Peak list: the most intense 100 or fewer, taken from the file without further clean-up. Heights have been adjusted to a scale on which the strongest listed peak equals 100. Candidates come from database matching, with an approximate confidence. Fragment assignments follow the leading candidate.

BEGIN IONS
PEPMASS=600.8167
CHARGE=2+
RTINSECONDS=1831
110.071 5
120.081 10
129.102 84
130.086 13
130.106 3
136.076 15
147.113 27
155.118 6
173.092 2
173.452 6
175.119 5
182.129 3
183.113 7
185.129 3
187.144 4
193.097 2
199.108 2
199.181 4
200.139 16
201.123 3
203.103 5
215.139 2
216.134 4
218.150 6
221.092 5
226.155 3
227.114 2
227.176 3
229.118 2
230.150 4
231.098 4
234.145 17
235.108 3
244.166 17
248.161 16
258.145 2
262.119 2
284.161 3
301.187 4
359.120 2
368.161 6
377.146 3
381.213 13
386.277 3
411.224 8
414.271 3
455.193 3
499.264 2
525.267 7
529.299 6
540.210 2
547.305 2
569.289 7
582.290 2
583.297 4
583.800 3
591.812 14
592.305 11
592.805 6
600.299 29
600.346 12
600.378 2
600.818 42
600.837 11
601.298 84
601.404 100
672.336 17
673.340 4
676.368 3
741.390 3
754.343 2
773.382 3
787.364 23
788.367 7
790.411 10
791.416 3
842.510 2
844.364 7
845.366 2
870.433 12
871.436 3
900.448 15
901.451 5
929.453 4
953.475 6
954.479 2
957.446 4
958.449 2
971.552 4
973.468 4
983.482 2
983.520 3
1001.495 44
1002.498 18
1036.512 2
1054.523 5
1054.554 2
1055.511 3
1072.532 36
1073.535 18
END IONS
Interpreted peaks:
* 147.113 = y1 +K
* 248.161 = y2 +T
* 411.224 = y3 +Y
* 525.267 = y4 +N
* 672.336 = y5 +F
* 787.364 = y6 +D
* 900.448 = y7 +I
* 1001.495 = y8 +T
* 1072.532 = y9 +A
* 200.139 = b2 +KA
* 301.187 = b3 +T
* 414.271 = b4 +I
* 529.299 = b5 +D
* 676.368 = b6 +F
* 790.411 = b7 +N
* 953.475 = b8 +Y
* 1054.523 = b9 +T
* 129.102 = y1-H2O
* 130.086 = y1-NH3
* 230.150 = y2-H2O
* 983.482 = y8-H2O
* 1055.511 = y9-NH3
* 182.129 = b2-H2O
* 183.113 = b2-NH3
* 284.161 = b3-NH3
* 773.382 = b7-NH3
* 1036.512 = b9-H2O
* 386.277 = a4
* 591.812 = p-H2O^2+
* 592.305 = p-NH3^2+
* 600.818 = p^2+
* 173.092 = internal-AT
* 187.144 = internal-TI-CO
* 201.123 = internal-ID-CO
* 215.139 = internal-TI
* 229.118 = internal-ID
* 262.119 = internal-FN
* 377.146 = internal-DFN
* 540.210 = internal-DFNY
* 120.081 = Imm-F
* 136.076 = Imm-Y
* 130.106 = y1-H2O isotope
* 592.805 = p-NH3^2+ isotope
* 673.340 = y5 isotope
* 788.367 = y6 isotope
* 791.416 = b7 isotope
* 901.451 = y7 isotope
* 954.479 = b8 isotope
* 1002.498 = y8 isotope
* 1073.535 = y9 isotope
Interpretation: KATIDFNYTK (secure, 99%)
Formula: C55H85N13O17 | Monoisotopic mass: 1199.6186 Da | Error: +0.2 ppm | Cleavages seen: 9 of 9 | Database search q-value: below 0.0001 | Order not shown by the fragments: none

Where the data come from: Species in the dataset: Sulfurospirillum multivorans and Sulfurospirillum cavolei NBRC 109482. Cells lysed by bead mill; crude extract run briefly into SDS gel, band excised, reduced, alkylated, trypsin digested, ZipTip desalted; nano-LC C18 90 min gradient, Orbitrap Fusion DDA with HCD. Enzyme: trypsin. Setup: Orbitrap Fusion, HCD.